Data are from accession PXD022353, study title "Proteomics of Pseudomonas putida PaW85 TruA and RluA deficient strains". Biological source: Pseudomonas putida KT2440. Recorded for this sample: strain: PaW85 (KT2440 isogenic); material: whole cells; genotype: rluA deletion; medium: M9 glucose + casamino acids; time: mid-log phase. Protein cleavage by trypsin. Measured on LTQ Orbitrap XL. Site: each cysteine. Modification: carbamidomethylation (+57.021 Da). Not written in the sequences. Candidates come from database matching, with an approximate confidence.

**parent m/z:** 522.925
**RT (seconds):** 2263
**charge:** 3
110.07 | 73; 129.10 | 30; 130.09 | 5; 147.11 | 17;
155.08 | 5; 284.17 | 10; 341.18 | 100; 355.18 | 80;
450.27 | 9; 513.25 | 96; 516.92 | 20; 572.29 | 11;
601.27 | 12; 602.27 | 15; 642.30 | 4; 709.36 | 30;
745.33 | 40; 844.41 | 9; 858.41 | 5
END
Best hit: RVVCGHIGGMSEHK
How sure: 0.90
Mods: only the fixed ones; Formula: C64H107N23O19S2; Calculated mass: 1565.7555 Da; Cleavages seen: 5 of 13; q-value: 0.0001; From protein: Glycosyl transferase (PP_1786, Q88LZ0); Species: Pseudomonas putida; Observed mass: 1565.753 Da
Interpreted peaks: [(110.07, "Imm-H"), (129.10, "y_1-H2O+"), (130.09, "y_1-NH3+"), (147.11, "y_1+"), (284.17, "y_2+"), (355.18, "b_6++"), (516.92, "precursor-H2O+++"), (572.29, "b_5+"), (642.30, "b_12++"), (709.36, "b_6+"), (745.33, "y_7+"), (858.41, "y_8+")]